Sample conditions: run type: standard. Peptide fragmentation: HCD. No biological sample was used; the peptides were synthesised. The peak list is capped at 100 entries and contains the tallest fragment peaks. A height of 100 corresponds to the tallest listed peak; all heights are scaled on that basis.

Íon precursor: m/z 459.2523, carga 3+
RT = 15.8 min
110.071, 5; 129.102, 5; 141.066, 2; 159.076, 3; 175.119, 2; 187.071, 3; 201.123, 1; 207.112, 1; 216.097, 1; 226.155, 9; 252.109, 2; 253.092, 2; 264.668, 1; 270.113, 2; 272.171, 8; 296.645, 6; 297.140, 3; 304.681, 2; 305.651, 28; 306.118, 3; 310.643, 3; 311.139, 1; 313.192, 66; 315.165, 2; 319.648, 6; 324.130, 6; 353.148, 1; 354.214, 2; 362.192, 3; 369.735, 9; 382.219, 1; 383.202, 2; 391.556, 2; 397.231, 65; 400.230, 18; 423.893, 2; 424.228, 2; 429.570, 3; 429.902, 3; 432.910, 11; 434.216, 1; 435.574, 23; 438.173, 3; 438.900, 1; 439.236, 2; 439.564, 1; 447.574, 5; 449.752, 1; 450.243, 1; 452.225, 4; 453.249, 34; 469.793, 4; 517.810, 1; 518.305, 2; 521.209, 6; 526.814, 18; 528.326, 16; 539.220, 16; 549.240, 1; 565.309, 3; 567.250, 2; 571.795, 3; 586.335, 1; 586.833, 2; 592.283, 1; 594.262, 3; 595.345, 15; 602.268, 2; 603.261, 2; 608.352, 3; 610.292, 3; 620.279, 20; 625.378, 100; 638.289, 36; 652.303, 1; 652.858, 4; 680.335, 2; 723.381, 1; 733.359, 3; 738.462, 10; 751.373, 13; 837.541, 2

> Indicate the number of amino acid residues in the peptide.
Its length is 12 residues.

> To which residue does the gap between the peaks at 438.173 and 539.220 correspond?
Difference 101.047, in line with threonine (T) (residue mass 101.048).

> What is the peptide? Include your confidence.
ADHNTVLPKQPR (almost certain)

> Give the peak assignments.
175.119 (y1+), 272.171 (y2+), 400.230 (y3+), 528.326 (y4+), 264.668 (y4++), 625.378 (y5+), 313.192 (y5++), 738.462 (y6+), 369.735 (y6++), 469.793 (y8++), 526.814 (y9++), 595.345 (y10++), 397.231 (y10+++), 652.858 (y11++), 435.574 (y11+++), 187.071 (b2+), 324.130 (b3+), 438.173 (b4+), 539.220 (b5+), 270.113 (b5++), 638.289 (b6+), 319.648 (b6++), 751.373 (b7+), 382.219 (y3-H2O+), 383.202 (y3-NH3+), 608.352 (y5-NH3+), 304.681 (y5-NH3++), 517.810 (y9-H2O++), 518.305 (y9-NH3++), 586.335 (y10-H2O++), 586.833 (y10-NH3++), 306.118 (b3-H2O+), 521.209 (b5-H2O+), 620.279 (b6-H2O+), 310.643 (b6-H2O++), 733.359 (b7-H2O+), 159.076 (a2+), 610.292 (a6+), 723.381 (a7+), 453.249 (precursor-H2O+++), 201.123 (TV internal), 216.097 (NT internal), 226.155 (PK internal), 252.109 (HN internal), 253.092 (DH internal), 315.165 (NTV internal), 354.214 (PKQ internal), 452.225 (HNTV internal), 110.071 (immonium H)